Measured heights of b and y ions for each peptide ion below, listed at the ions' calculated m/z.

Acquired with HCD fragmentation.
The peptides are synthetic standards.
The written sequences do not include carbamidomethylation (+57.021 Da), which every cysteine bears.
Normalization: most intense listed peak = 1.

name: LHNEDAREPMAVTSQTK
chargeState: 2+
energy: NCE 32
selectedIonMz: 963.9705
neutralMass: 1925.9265
mz: [248.16, 251.15, 365.19, 376.22, 463.25, 564.30, 609.26, 632.79, 659.84, 682.32, 732.85, 836.40, 838.90, 840.39, 907.43, 962.50, 965.44, 1264.57, 1318.68, 1363.64, 1464.69, 1551.72, 1676.79, 1679.78]
I: [0.48, 1.00, 0.23, 0.20, 0.58, 0.69, 0.26, 0.40, 0.17, 0.50, 0.15, 0.14, 0.53, 0.24, 0.35, 0.29, 0.18, 0.34, 0.49, 0.51, 0.19, 0.20, 0.14, 0.26]
annotation: ["y(2)", "b(2)", "b(3)", "y(3)", "y(4)", "y(5)", "b(5)", "b(11)^2", "y(12)^2", "b(12)^2", "b(13)^2", "b(7)", "y(15)^2", "b(15)^2", "y(16)^2", "y(9)", "b(8)", "b(11)", "y(12)", "b(12)", "b(13)", "b(14)", "y(15)", "b(15)"]

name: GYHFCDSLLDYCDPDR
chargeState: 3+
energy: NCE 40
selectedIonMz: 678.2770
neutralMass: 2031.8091
mz: [175.12, 194.10, 290.15, 358.15, 387.20, 434.16, 502.23, 505.22, 662.26, 665.25, 780.28, 825.32, 867.31, 940.35, 980.39, 1053.43]
I: [0.64, 0.01, 0.03, 0.31, 1.00, 0.03, 0.10, 0.08, 0.19, 0.05, 0.06, 0.13, 0.12, 0.16, 0.04, 0.05]
annotation: ["y(1)", "y(3)^2", "y(2)", "b(3)", "y(3)", "b(7)^2", "y(4)", "b(4)", "y(5)", "b(5)", "b(6)", "y(6)", "b(7)", "y(7)", "b(8)", "y(8)"]

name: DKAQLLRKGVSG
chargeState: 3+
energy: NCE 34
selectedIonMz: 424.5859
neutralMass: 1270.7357
mz: [163.07, 244.13, 262.14, 315.17, 358.72, 413.25, 415.27, 443.22, 447.26, 477.30, 479.30, 505.81, 514.81, 555.34, 556.31, 578.86, 603.36, 716.44, 829.53, 957.58, 1010.61]
I: [0.54, 0.09, 0.01, 0.07, 0.01, 0.05, 0.13, 0.05, 0.05, 0.06, 0.15, 0.21, 1.00, 0.06, 0.03, 0.07, 0.07, 0.15, 0.23, 0.05, 0.02]
annotation: ["y(2)", "b(2)", "y(3)", "b(3)", "y(7)^2", "b(7)^2", "y(8)^2", "b(4)", "y(5)", "b(8)^2", "y(9)^2", "b(9)^2", "y(10)^2", "b(10)^2", "b(5)", "y(11)^2", "y(6)", "y(7)", "y(8)", "y(9)", "b(9)"]

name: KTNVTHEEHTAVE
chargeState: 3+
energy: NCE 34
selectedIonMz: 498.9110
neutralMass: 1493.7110
mz: [148.06, 230.15, 247.13, 341.19, 405.71, 443.26, 476.21, 538.76, 576.27, 589.28, 624.80, 674.34, 683.82]
I: [1.00, 0.12, 0.31, 0.04, 0.06, 0.04, 0.04, 0.31, 0.04, 0.25, 0.51, 0.10, 0.07]
annotation: ["y(1)", "b(2)", "y(2)", "b(6)^2", "b(7)^2", "b(4)", "y(8)^2", "b(9)^2", "y(10)^2", "b(10)^2", "b(11)^2", "b(12)^2", "y(12)^2"]

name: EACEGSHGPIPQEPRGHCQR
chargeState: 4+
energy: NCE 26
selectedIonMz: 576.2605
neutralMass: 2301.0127
mz: [175.12, 201.09, 361.12, 422.20, 455.72, 492.25, 511.26, 520.25, 556.94, 568.25, 568.26, 584.28, 585.95, 604.96, 632.80, 647.97, 701.32, 725.00, 737.87, 766.38]
I: [0.01, 0.03, 0.01, 0.30, 0.16, 0.01, 0.01, 0.03, 0.08, 0.01, 0.01, 0.07, 0.05, 0.70, 1.00, 0.55, 0.48, 0.07, 0.10, 0.13]
annotation: ["y(1)", "b(2)", "b(3)", "y(10)^3", "y(7)^2", "y(12)^3", "y(13)^3", "y(8)^2", "y(14)^3", "b(11)^2", "b(16)^3", "y(9)^2", "y(15)^3", "y(16)^3", "y(10)^2", "y(17)^3", "y(18)^3", "y(19)^3", "y(12)^2", "y(13)^2"]

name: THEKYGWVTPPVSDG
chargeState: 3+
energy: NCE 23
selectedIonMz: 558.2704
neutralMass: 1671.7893
mz: [191.07, 239.11, 278.10, 474.22, 496.25, 501.25, 551.77, 571.27, 600.30, 648.82, 698.36, 741.87, 771.39, 799.39, 1001.48, 1102.53]
I: [0.60, 0.11, 0.59, 0.03, 0.08, 0.07, 0.65, 0.09, 0.53, 0.19, 1.00, 0.45, 0.08, 0.07, 0.07, 0.37]
annotation: ["y(2)", "b(2)", "y(3)", "y(5)", "b(4)", "b(8)^2", "b(9)^2", "y(6)", "b(10)^2", "b(11)^2", "b(12)^2", "b(13)^2", "y(8)", "b(14)^2", "b(8)", "b(9)"]

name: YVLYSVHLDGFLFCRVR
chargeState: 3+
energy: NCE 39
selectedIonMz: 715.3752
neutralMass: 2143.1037
mz: [175.12, 263.14, 376.22, 527.78, 585.30, 641.84, 710.37, 759.90, 803.42, 884.95, 941.49, 1054.56]
I: [1.00, 0.90, 0.14, 0.97, 0.26, 0.26, 0.58, 0.18, 0.36, 0.30, 0.37, 0.42]
annotation: ["y(1)", "b(2)", "b(3)", "y(8)^2", "y(9)^2", "y(10)^2", "y(11)^2", "y(12)^2", "y(13)^2", "y(14)^2", "y(15)^2", "y(8)"]

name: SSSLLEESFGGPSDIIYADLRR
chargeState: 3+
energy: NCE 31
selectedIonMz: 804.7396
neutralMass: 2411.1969
mz: [175.07, 175.12, 222.66, 262.10, 315.69, 375.19, 397.22, 444.30, 453.76, 488.27, 510.30, 559.33, 567.82, 611.33, 617.31, 630.37, 659.86, 688.37, 716.88, 746.36, 790.41, 793.43, 833.93, 898.45, 906.52, 962.97, 1019.52, 1076.06, 1119.57]
I: [0.05, 0.10, 0.01, 0.13, 0.01, 0.13, 0.01, 0.15, 0.01, 0.06, 0.11, 0.02, 0.01, 0.01, 0.02, 0.01, 0.11, 0.22, 0.58, 0.01, 0.39, 0.02, 0.78, 0.72, 0.01, 1.00, 0.62, 0.07, 0.05]
annotation: ["b(2)", "y(1)", "y(3)^2", "b(3)", "y(5)^2", "b(4)", "y(6)^2", "y(3)", "y(7)^2", "b(5)", "y(8)^2", "y(4)", "y(9)^2", "y(10)^2", "b(6)", "y(5)", "y(11)^2", "y(12)^2", "y(13)^2", "b(7)", "y(14)^2", "y(6)", "y(15)^2", "y(16)^2", "y(7)", "y(17)^2", "y(18)^2", "y(19)^2", "y(20)^2"]

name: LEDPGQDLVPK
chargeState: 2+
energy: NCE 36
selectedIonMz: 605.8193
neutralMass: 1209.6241
mz: [147.11, 243.13, 244.17, 286.18, 343.23, 358.16, 427.24, 456.32, 484.76, 571.34, 699.40, 755.32, 756.43, 853.48, 868.40, 968.50, 1097.55]
I: [0.12, 0.47, 1.00, 0.01, 0.10, 0.22, 0.26, 0.08, 0.01, 0.07, 0.04, 0.05, 0.16, 0.46, 0.03, 0.12, 0.02]
annotation: ["y(1)", "b(2)", "y(2)", "y(5)^2", "y(3)", "b(3)", "y(8)^2", "y(4)", "y(9)^2", "y(5)", "y(6)", "b(7)", "y(7)", "y(8)", "b(8)", "y(9)", "y(10)"]

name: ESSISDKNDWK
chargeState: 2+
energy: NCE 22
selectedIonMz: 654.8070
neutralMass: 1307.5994
mz: [147.11, 217.08, 304.11, 333.19, 417.20, 446.71, 448.22, 503.25, 546.77, 562.26, 581.75, 590.29, 619.26, 690.36, 747.35, 805.38, 892.42, 976.42, 1005.50, 1092.53, 1162.50]
I: [0.14, 0.02, 0.07, 1.00, 0.03, 0.02, 0.02, 0.05, 0.21, 0.04, 0.02, 0.20, 0.06, 0.11, 0.02, 0.07, 0.28, 0.80, 0.05, 0.06, 0.11]
annotation: ["y(1)", "b(2)", "b(3)", "y(2)", "b(4)", "y(7)^2", "y(3)", "y(8)^2", "y(9)^2", "y(4)", "b(10)^2", "y(10)^2", "b(6)", "y(5)", "b(7)", "y(6)", "y(7)", "b(9)", "y(8)", "y(9)", "b(10)"]